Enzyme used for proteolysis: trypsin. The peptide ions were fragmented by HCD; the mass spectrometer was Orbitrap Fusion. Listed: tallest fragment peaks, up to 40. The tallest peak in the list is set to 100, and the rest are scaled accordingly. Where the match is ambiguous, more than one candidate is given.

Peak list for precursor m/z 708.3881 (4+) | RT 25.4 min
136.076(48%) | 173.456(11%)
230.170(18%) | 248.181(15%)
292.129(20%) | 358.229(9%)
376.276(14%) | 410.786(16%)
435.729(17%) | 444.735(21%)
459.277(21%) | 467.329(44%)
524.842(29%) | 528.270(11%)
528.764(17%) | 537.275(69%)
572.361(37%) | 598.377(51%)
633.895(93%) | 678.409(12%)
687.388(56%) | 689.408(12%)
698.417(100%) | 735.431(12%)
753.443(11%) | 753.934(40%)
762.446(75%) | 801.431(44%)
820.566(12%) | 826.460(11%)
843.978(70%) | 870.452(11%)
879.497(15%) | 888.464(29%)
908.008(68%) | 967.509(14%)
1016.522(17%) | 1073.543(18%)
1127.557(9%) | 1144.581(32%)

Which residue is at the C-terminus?
Lysine, symbol K.

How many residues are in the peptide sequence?
Residues: 19.

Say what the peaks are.
698.417: y8++
633.895: y7++
762.446: y9++
843.978: y10++
908.008: y12++
687.388: b4
598.377: y6++
136.076: imm Y
801.431: b5
467.329: y4++
753.934: y9-NH3++
572.361: b3
1144.581: b9
524.842: y5++
888.464: b6
459.277: b2
292.129: YQ internal
230.170: cleaved tag
1073.543: b8
1016.522: b7
410.786: y3++
879.497: y11++
376.276: y1
689.408: y8-H2O++
820.566: y3
870.452: b6-H2O
753.443: y9-H2O++
358.229: b1
1127.557: b9-NH3

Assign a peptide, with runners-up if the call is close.
  [TMT6plex]-QTIDNSQGAYQEAFDISK[TMT6plex]K[TMT6plex], very high, 99%

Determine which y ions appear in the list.
y1, y3, y4, y5, y6, y7, y8, y9, y10, y11 and y12.

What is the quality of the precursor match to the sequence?
The theoretical value, m/z 708.3852, yields a relative error of +4.1 ppm.